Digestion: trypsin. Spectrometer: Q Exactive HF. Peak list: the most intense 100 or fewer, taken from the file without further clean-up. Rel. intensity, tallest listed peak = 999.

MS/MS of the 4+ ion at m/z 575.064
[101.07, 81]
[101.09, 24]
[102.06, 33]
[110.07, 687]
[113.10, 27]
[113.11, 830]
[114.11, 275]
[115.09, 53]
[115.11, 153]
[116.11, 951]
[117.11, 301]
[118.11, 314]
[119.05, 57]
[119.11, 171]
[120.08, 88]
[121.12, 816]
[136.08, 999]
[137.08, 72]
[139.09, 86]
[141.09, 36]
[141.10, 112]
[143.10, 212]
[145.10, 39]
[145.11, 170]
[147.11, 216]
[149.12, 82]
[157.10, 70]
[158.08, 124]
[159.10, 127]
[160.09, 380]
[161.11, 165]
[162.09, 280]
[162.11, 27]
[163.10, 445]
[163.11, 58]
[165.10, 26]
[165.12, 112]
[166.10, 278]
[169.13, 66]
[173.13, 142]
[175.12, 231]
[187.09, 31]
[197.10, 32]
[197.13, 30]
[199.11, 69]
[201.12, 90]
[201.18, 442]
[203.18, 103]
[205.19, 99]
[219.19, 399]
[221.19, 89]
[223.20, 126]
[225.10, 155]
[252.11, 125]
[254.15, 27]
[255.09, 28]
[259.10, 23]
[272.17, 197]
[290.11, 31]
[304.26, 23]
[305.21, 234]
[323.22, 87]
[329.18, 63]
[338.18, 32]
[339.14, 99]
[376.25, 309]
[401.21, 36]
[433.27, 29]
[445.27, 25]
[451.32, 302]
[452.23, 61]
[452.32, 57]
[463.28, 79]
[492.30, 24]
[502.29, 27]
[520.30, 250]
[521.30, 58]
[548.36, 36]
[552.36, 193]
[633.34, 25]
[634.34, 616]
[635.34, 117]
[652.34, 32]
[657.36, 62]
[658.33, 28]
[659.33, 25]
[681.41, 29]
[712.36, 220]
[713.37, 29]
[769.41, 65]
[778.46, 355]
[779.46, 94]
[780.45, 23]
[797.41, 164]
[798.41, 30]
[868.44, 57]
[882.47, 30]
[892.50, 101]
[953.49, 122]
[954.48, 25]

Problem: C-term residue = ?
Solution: K, that is, lysine.

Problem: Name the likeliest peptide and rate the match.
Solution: [iTRAQ8plex]-ASGNYATVISHNPETK[iTRAQ8plex]
How sure: 0.99

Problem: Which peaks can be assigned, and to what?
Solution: 102.06: immonium E, 110.07: immonium H, 113.11: reporter, 114.11: reporter, 115.11: reporter, 116.11: reporter, 117.11: reporter, 118.11: reporter, 119.11: reporter, 121.12: reporter, 136.08: immonium Y, 137.08: immonium Y 13C, 305.21: intact tag, 338.18: ISH internal, 339.14: SHN internal, 376.25: b1, 445.27: b2-H2O, 451.32: y1, 452.23: ISHN internal, 452.32: y1 13C, 463.28: b2, 492.30: a3, 502.29: b3-H2O, 520.30: b3, 521.30: b3 13C, 552.36: y2, 634.34: b4, 635.34: b4 13C, 681.41: y3, 769.41: a5, 778.46: y4, 779.46: y4 13C, 797.41: b5, 798.41: b5 13C, 868.44: b6, 892.50: y5

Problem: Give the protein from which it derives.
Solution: Large ribosomal subunit protein uL2 (A0A3Q1EE25), residues 129 to 144 (shared; other genes: 1).

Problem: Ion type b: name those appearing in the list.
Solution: b1, b2, b3, b4, b5 and b6.